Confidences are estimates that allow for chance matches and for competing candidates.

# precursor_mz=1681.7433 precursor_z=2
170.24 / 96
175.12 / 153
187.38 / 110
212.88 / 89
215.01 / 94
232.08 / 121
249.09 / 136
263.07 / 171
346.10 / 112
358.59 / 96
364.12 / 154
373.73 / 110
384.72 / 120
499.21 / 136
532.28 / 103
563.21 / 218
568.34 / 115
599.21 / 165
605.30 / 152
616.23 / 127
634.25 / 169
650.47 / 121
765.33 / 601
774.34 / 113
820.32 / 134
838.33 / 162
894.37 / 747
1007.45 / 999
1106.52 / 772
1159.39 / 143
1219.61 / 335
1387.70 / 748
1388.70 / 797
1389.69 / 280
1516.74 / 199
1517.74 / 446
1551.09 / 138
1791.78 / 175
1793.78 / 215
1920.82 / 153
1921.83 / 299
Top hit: DM[Oxidation]TQAAGFYNTLLEC[Carbamidomethyl]DEPALVIEC[Carbamidomethyl]LN[Ammonia-loss]GYR (70%); else other (30%)
Fragment assignments: 175.12 y(1) +R; 605.30 y(5); 765.33 y(6) +C[Carbamidomethyl]; 894.37 y(7) +E; 1007.45 y(8) +I; 1106.52 y(9) +V; 1219.61 y(10) +L; 1387.70 y(12) +PA; 1516.74 y(13) +E; 1791.78 y(15) +C[Carbamidomethyl]D; 1920.82 y(16) +E; 263.07 b(2) +DM[Oxidation]; 364.12 b(3) +T; 563.21 b(5) +QA; 634.25 b(6) +A; 838.33 b(8) +GF; 346.10 b(3)-H2O; 499.21 b(5)-CH4SO; 616.23 b(6)-H2O; 774.34 b(8)-CH4SO; 820.32 b(8)-H2O; 249.09 internal-M[Oxidation]T; 1388.70 y(12) isotope; 1921.83 y(16) isotope

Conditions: Sample origin: Flavobacterium johnsoniae UW101. Conditions of this sample: strain: UW101; material: soluble fraction; extract: SDS-PAGE gel bands, trypsin digest. Proteolysis: trypsin. Instrument used: Orbitrap Fusion Lumos.